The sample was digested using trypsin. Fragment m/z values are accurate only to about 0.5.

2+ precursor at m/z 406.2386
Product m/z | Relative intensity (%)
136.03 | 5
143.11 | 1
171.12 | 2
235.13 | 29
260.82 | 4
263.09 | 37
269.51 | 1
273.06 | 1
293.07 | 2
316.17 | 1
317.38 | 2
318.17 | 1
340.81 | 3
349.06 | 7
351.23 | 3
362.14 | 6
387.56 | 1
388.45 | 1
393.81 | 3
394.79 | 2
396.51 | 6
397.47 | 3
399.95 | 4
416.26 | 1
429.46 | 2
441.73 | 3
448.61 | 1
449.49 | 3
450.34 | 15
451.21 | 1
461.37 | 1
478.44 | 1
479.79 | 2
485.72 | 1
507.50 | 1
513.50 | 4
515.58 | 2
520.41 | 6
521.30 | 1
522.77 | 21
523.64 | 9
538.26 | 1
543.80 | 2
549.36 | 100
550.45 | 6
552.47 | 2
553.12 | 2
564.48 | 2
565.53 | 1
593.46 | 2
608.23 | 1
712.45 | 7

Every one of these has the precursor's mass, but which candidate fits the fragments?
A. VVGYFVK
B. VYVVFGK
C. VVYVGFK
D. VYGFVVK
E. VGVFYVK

B fits best. The counts of b and y ions that match are 1 for A, 8 for B, 5 for C, 3 for D and 1 for E.

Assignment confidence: 99%
Peak assignments: 351.23 y3, 450.34 y4, 549.36 y5, 712.45 y6, 263.09 b2, 362.14 b3, 235.13 a2, 136.03 Y immonium, 451.21 y4 iso1, 550.45 y5 iso1